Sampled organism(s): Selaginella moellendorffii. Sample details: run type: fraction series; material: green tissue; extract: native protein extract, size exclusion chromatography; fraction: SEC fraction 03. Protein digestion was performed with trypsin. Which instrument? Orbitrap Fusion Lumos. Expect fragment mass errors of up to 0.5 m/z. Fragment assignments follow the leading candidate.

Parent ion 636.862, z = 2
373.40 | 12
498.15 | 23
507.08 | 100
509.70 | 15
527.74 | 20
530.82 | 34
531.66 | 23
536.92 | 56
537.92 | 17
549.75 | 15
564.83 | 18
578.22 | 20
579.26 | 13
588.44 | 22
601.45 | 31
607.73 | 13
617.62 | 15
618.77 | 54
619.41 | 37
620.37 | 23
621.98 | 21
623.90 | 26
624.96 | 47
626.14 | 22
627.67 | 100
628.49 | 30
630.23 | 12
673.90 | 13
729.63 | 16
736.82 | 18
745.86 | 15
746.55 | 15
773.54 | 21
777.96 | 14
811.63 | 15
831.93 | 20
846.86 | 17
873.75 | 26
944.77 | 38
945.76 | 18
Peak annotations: 373.40 = y3 or y7++, 536.92 = y10++, 627.67 = p-H2O++, 944.77 = y9, 945.76 = y9 isotope
Possible peptides:
1. SIQAQEATALLK	high
Molecular formula: C55H97N15O19 | Monoisotopic mass: 1271.7085 Da | Bond coverage: 2 of 11 | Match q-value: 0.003 | Protein match: Uncharacterized protein (SELMODRAFT_84291, D8R4N5) | Neutral mass: 1271.709 Da | Order not fixed by the main ion series: S1-I2, A4-K12